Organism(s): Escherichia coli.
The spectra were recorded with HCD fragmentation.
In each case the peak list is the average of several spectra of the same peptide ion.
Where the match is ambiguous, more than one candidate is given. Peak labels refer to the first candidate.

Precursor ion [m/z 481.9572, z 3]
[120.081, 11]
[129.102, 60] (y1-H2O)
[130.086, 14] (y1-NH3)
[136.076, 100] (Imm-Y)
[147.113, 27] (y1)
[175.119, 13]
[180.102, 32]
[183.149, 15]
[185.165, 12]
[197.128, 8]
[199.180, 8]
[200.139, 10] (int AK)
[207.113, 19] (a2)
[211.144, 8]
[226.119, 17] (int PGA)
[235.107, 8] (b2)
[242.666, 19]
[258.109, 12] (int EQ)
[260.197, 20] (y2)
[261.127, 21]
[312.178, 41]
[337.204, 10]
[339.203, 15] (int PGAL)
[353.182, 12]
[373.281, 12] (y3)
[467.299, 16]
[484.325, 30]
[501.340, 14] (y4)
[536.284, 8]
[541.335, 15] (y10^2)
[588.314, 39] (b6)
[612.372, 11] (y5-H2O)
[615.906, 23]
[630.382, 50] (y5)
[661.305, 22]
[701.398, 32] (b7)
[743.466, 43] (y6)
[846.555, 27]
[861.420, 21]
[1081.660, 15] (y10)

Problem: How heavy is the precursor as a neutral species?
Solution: Take the m/z, subtract 1.00728, multiply what remains by 3, and you get 1442.850 Da.

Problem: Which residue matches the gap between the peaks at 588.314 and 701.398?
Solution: Spacing 113.084 -> leucine or isoleucine (L/I), residue mass 113.084.

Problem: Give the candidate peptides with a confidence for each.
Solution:
1) YAKPGALLEQLLK (confidence 99%)

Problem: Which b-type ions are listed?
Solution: b2, b6 and b7.

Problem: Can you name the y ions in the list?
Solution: y1, y2, y3, y4, y5, y6 and y10.

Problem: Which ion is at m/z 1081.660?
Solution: The peak at m/z 1081.660 comes from y10, that is, the last 10 residues (PGALLEQLLK), charge 1+.

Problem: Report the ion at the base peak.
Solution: The ion Imm-Y accounts for m/z 136.076: the immonium ion of tyrosine.